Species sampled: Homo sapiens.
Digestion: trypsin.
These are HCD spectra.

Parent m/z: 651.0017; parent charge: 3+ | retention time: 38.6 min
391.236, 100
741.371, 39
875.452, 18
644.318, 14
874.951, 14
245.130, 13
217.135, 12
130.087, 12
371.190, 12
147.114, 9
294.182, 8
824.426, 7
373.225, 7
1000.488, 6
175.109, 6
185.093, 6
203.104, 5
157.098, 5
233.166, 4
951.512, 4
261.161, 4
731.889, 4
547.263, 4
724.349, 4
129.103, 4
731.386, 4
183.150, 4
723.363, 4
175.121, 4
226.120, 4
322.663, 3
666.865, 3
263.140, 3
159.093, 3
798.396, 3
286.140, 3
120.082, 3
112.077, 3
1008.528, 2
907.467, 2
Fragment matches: y1 +R = 175.121, y4 +GWE = 547.263, y5 +P = 644.318, y5++ = 322.663, y6 +P = 741.371, y6++ = 371.190, y8 +PL = 951.512, y11++ +RPQ = 666.865, y14++ +TWE = 874.951, b2 +TT = 203.104, b8 = 1000.488, b13++ = 731.386, b14++ +W = 824.426, y6-H2O = 723.363, y6-NH3 = 724.349, b2-H2O = 185.093, b3-H2O = 286.140, a2 = 175.109, W immonium = 159.093, b13++ 13C = 731.889, y14++ 13C = 875.452
Ranking:
- TTTWERPQPLPPGWER (confidence 99%)
Formula: C89H131N25O25
Error: +4.3 ppm
Intensity explained: 45%
Cleavages seen: 9 of 15
Taxon: Homo sapiens
Precursor neutral mass: 1949.983 Da
Order taken from the database: T3-E5, R6-Q8, P9-L10